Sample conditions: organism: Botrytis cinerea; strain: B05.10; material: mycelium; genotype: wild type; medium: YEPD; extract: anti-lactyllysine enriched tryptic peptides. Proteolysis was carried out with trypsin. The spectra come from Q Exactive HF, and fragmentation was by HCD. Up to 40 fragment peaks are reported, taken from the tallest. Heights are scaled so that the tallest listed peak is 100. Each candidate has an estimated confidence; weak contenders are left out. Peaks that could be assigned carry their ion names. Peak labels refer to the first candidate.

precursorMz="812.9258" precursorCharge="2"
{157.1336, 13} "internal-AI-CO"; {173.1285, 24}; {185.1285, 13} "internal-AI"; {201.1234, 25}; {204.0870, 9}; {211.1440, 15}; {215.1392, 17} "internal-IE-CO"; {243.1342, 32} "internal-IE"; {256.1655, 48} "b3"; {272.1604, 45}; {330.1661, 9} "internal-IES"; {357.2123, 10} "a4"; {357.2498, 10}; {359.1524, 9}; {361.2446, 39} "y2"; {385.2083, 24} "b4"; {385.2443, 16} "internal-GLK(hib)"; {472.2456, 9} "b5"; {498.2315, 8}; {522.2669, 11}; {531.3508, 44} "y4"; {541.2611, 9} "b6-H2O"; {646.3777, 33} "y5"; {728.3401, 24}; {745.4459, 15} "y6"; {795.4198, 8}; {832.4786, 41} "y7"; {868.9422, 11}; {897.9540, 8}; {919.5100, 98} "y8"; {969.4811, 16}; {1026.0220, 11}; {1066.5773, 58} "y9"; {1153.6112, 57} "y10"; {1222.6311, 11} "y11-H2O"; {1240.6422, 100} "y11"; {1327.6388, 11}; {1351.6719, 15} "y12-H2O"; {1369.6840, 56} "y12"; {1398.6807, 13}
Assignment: AAIESSFSSVDGLK(hib)K, probability 0.60; alternatively AAIESSFSSVDGLKK(hib), probability 0.30
Too few site-determining ions to place the modification firmly.